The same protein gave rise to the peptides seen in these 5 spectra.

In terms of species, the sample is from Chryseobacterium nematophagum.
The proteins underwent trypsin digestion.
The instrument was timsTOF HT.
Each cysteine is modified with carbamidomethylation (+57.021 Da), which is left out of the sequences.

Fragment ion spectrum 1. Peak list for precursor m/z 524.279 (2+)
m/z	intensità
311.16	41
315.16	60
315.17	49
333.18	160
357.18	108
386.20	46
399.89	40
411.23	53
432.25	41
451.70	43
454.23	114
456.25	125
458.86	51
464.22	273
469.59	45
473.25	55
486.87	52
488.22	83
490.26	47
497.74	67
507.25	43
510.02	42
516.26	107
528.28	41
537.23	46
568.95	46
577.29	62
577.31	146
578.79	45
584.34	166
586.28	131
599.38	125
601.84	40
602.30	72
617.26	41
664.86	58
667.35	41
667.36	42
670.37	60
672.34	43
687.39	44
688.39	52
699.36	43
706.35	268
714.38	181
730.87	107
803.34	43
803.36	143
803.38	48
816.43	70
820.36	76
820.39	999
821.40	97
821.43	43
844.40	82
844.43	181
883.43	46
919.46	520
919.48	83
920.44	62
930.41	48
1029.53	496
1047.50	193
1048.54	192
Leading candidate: KVNELMEGK [99%]
Annotation:
315.17 y3-H2O
333.18 y3
357.18 NEL internal
454.23 b4-NH3
456.25 VNEL internal
464.22 y4
488.22 NELM internal
577.31 y5
584.34 b5
706.35 y6
803.36 y7-NH3
816.43 a7
820.39 y7
844.43 b7
883.43 b8-H2O
919.46 y8

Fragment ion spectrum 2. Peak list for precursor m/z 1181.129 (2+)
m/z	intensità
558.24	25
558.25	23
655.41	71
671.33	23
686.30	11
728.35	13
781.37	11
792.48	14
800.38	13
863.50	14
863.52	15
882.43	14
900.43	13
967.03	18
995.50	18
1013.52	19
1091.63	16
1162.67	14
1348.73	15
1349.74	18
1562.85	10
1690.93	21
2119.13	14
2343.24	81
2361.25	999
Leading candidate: EIADEIGATLWADIAHPAGLVAK [99%]
Annotation:
558.24 b5
655.41 y7
671.33 b6
728.35 b7
781.37 b8-H2O
792.48 y8
863.50 y9
882.43 b9-H2O
900.43 b9
967.03 y19++
995.50 b10-H2O
1013.52 b10
1091.63 y11
1162.67 y12
1348.73 y13
1349.74 y13 isotope
1562.85 y15
1690.93 y17
2119.13 y21
2361.25 precursor

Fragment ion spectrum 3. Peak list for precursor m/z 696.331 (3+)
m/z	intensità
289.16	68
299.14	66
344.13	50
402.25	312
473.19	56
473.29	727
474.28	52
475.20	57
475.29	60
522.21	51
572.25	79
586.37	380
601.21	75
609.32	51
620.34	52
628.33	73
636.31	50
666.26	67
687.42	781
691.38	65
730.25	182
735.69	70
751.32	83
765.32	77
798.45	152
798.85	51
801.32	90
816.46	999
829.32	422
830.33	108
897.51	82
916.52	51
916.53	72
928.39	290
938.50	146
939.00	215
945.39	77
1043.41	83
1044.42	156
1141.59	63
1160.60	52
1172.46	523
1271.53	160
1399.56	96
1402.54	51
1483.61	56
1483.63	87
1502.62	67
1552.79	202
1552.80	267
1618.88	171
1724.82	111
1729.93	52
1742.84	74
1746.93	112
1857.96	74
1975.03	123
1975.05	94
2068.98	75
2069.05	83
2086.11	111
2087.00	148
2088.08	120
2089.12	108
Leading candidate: YYGGCEVVDEVETLAINR [99%]
Annotation:
289.16 y2
299.14 a2
402.25 y3
473.19 DEVE internal
473.29 y4
586.37 y5
601.21 b5
687.42 y6
730.25 b6
798.45 y7-H2O
801.32 a7
816.46 y7
829.32 b7
897.51 y8-H2O
928.39 b8
1043.41 b9
1141.59 y10-H2O
1172.46 b10
1271.53 b11
1483.61 b13-H2O
1742.84 y16-H2O

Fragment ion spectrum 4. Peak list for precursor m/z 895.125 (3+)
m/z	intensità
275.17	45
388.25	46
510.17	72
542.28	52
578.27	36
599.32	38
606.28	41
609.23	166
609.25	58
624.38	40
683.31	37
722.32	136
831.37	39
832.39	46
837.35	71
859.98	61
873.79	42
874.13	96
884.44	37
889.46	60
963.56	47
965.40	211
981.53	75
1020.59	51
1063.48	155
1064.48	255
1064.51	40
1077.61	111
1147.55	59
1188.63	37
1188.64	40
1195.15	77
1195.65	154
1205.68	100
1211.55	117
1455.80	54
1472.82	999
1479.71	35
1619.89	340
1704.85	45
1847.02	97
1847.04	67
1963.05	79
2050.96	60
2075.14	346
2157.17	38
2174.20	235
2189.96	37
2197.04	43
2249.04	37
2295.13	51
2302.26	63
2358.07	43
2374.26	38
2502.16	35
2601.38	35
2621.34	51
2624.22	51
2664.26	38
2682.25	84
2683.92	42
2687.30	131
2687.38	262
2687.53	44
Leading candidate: M[+15.9949]M[+15.9949]SQVLDGAVFPGIQGGPLEHVIAGK [99%]
Annotation:
275.17 y3
388.25 y4
510.17 b4
609.23 b5
624.38 y6
722.32 b6
837.35 b7
859.98 y17++
873.79 precursor-CH4SO+++
874.13 precursor-CH4SO+++ isotope
889.46 precursor-NH3+++
963.56 y9
965.40 b9
981.53 y20++
1020.59 y10
1064.48 b10
1077.61 y11
1147.55 b11-CH4SO
1188.64 y12-NH3
1195.15 y24++
1195.65 y24++ isotope
1205.68 y12
1211.55 b11
1455.80 y15-NH3
1472.82 y15
1619.89 y16
1847.02 y19
2075.14 y21
2157.17 y22-NH3
2174.20 y22
2197.04 b21
2302.26 y23

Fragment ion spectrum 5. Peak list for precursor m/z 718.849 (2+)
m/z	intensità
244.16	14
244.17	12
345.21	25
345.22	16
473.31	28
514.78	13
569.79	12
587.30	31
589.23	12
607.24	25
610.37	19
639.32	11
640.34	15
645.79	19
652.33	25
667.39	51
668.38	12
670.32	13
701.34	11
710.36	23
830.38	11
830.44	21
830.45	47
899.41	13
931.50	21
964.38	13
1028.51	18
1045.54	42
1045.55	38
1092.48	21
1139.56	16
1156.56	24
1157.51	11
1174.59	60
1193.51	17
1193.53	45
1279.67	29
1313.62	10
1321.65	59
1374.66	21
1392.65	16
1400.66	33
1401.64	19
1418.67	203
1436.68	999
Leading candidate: DFENTYGHKTPK [99%]
Annotation:
244.16 y2
345.21 y3
473.31 y4
589.23 b5-H2O
607.24 b5
610.37 y5
645.79 b11++
652.33 y11-H2O++
667.39 y6
830.45 y7
931.50 y8
964.38 b8
1028.51 y9-NH3
1045.54 y9
1092.48 b9
1156.56 y10-H2O
1174.59 y10
1193.53 b10
1321.65 y11
1436.68 precursor

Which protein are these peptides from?
Serine hydroxymethyltransferase (glyA, A0A3M7TFI4).

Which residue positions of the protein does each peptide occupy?
YYGGCEVVDEVETLAINR (53-70), EIADEIGATLWADIAHPAGLVAK (178-200), DFENTYGHKTPK (234-245), MMSQVLDGAVFPGIQGGPLEHVIAGK (250-275), KVNELMEGK (408-416).

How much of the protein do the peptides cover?
21% coverage, from 88 of 421 residues.